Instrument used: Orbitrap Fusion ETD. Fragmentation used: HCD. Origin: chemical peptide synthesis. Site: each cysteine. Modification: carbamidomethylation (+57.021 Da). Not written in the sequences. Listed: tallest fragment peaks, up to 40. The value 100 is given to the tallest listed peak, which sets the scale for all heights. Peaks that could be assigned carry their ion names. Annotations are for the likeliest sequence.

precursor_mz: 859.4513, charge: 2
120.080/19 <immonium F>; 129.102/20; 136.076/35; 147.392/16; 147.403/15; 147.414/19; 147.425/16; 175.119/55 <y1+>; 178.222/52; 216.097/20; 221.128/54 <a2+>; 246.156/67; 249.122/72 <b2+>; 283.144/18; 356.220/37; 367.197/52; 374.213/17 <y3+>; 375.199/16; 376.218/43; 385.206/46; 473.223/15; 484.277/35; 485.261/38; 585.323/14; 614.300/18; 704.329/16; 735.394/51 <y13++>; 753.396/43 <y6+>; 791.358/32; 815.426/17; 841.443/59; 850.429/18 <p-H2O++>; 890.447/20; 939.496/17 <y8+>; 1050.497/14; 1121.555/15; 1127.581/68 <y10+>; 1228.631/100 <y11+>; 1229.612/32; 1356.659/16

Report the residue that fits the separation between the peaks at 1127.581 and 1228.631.
The spacing of 101.050 matches threonine (T), whose residue mass is 101.048.

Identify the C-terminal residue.
Arginine, symbol R.

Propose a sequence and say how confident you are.
  TFLQTSTSVHELAQR [99%]

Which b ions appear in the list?
b2.

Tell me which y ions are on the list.
y1, y3, y6, y8, y10, y11 and y13.